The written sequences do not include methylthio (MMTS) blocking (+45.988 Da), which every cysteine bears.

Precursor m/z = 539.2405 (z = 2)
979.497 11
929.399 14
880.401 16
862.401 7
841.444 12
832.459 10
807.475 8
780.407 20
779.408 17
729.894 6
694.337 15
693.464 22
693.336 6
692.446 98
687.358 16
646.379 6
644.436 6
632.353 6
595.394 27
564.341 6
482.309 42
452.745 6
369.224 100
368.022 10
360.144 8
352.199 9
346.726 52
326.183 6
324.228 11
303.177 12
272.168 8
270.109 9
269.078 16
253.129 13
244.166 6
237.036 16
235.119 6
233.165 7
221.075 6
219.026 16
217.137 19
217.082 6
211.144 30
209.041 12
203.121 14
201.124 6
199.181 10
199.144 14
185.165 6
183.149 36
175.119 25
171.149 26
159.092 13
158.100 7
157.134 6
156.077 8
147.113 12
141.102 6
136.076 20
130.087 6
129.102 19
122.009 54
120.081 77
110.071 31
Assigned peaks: 175.12 = y1 +R; 369.22 = y3 +PP; 482.31 = y4 +L; 595.39 = y5 +L; 692.45 = y6 +P; 346.73 = y6++; 841.44 = y7 +C; 237.04 = b2 +CS; 352.20 = y3-NH3; 219.03 = b2-H2O; 368.02 = b3-H2O; 122.01 = a1; 209.04 = a2; 183.15 = PL-CO internal; 211.14 = PL internal; 324.23 = PLL internal; 360.14 = CPL internal
Possible identities: {"CSCPLLPPR": 0.99}
Calculated mass: 1076.4639 Da
Mass error: +2.3 ppm
Share of listed intensity explained: 49%
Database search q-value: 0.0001
Residues the ladder does not order: C1-S2

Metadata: In terms of species, the sample is from Rattus norvegicus. The sample: strain: BXH6 recombinant inbred; material: liver; genotype: Tuft1 nonsense mutant. Proteolytic enzyme: trypsin. Run on Orbitrap Exploris 480, fragmented with HCD.